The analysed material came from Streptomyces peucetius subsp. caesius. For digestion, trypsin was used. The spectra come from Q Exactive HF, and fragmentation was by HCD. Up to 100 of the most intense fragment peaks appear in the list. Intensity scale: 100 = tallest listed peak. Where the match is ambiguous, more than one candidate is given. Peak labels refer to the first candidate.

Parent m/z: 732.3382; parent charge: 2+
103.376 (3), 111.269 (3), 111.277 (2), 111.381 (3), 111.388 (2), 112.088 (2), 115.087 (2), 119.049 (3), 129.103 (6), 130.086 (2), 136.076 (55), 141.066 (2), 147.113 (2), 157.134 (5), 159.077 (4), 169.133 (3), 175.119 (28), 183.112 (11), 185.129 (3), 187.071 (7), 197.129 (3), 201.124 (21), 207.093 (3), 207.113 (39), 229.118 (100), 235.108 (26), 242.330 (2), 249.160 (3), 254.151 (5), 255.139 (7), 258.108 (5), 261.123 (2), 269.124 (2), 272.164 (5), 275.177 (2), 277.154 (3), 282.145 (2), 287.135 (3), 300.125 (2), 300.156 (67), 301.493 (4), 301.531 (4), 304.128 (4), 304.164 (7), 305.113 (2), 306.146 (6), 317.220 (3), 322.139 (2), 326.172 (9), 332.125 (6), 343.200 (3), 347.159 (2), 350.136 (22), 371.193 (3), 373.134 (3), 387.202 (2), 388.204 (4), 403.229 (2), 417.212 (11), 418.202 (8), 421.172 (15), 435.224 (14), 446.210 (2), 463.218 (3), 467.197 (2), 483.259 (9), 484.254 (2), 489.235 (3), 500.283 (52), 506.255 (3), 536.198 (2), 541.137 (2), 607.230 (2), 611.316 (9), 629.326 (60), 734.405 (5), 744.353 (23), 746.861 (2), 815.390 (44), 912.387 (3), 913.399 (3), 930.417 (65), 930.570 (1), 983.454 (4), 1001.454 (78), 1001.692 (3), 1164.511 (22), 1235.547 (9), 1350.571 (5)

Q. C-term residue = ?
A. Arginine [R].

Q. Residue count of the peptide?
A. It contains 13 residues.

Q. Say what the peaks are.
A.
175.119,y1
304.164,y2
403.229,y3
500.283,y4
629.326,y5
744.353,y6
815.390,y7
930.417,y8
1001.454,y9
1164.511,y10
1235.547,y11
1350.571,y12
229.118,b2
300.156,b3
463.218,b4
287.135,y2-NH3
483.259,y4-NH3
611.316,y5-H2O
913.399,y8-NH3
282.145,b3-H2O
201.124,a2
435.224,a4
159.077,internal-DA-CO
169.133,internal-PV-CO
187.071,internal-DA
197.129,internal-PV
207.113,internal-AY-CO
235.108,internal-AY
258.108,internal-ADA
306.146,internal-AYA
326.172,internal-EPV
350.136,internal-DAY
373.134,internal-ADAD
421.172,internal-DAYA
112.088,imm R-NH3
136.076,imm Y

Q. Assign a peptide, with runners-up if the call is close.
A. LDAYADADEPVER, 99%

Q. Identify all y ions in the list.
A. y1, y2, y3, y4, y5, y6, y7, y8, y9, y10, y11 and y12.

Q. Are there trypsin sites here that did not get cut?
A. The peptide contains none.

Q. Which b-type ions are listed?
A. b2, b3 and b4.